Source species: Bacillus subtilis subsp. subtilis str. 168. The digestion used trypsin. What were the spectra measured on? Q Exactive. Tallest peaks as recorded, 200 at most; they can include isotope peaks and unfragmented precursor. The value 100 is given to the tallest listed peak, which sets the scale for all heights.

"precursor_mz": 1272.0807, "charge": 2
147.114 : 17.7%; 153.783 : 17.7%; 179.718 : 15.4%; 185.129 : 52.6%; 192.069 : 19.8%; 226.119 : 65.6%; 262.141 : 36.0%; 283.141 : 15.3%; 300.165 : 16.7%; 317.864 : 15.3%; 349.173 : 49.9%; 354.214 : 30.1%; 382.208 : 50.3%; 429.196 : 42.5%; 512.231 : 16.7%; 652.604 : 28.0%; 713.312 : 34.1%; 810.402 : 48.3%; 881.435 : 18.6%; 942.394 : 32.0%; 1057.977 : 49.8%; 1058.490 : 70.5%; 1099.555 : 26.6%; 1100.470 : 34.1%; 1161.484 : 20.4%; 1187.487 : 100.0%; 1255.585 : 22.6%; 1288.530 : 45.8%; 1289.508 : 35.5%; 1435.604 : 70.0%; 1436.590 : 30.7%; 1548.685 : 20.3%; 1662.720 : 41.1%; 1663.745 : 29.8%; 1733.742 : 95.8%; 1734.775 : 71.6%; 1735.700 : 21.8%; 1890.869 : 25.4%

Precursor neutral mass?
The neutral mass is 2542.147 Da, from (m/z − 1.00728) × 2.

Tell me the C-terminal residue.
It is lysine (K).

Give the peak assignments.
147.11 = y1, 262.14 = y2, 349.17 = y3, 512.23 = y4, 713.31 = y6, 942.39 = y8, 1100.47 = y10, 1187.49 = y11, 1288.53 = y12, 1435.60 = y13, 1548.69 = y14, 1662.72 = y15, 1733.74 = y16, 1057.98 = y20 2+, 185.13 = b2, 429.20 = b4, 810.40 = b8, 881.44 = b9, 226.12 = int. PQ, 283.14 = int. PQG, 382.21 = int. PQGV

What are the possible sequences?
IAEDPQGVANLFTSGTNDSNYSDK (secure)

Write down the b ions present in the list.
b2, b4, b8 and b9.

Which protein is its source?
Flagellar hook-associated protein 2 (fliD, P39738), residues 390 to 413.

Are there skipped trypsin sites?
Zero.